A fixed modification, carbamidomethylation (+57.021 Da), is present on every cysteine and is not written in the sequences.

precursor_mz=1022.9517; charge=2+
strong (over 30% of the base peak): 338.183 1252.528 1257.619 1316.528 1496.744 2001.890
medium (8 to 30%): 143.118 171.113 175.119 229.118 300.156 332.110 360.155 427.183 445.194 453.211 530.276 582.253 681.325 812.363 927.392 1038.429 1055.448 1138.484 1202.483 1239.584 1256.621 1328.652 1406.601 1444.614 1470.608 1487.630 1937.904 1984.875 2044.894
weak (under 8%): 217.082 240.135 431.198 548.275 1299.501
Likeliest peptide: LDSELK(carb)NM(ox)QDMVEDYR (confidence 0.90)
Molecular formula: C83H133N23O33S2; Calculated monoisotopic mass: 2043.8878 Da; Explained intensity: 56%; Backbone bonds with an ion: 13 of 15; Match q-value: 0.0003; Source protein: Keratin, type II cytoskeletal 1 (KRT1, P04264)
Annotated peaks: 175.119 = y1 | 217.082 = int. SE | 229.118 = b2 | 332.110 = int. DSE | 338.183 = y2 | 427.183 = b4-H2O | 445.194 = b4 | 453.211 = y3 | 582.253 = y4 | 681.325 = y5 | 812.363 = y6 | 927.392 = y7 | 1038.429 = y8-NH3 | 1055.448 = y8 | 1138.484 = y9-CH4SO | 1202.483 = y9 | 1252.528 = y10-CH4SO | 1299.501 = y10-NH3 | 1316.528 = y10 | 1470.608 = y11-NH3 | 1487.630 = y11 | 2044.894 = prec

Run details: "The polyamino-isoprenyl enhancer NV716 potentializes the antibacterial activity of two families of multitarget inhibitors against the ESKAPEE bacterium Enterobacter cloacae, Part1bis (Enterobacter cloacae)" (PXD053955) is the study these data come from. In terms of species, the sample is from Enterobacter cloacae. Sample details: strain: ATCC 23355; material: cell lysate; extract: streptavidin enrichment of click-labelled proteins. The digestion used trypsin. Data were collected on Q Exactive Plus. Fragments with a clear isotope pattern were recalculated as singly charged ions.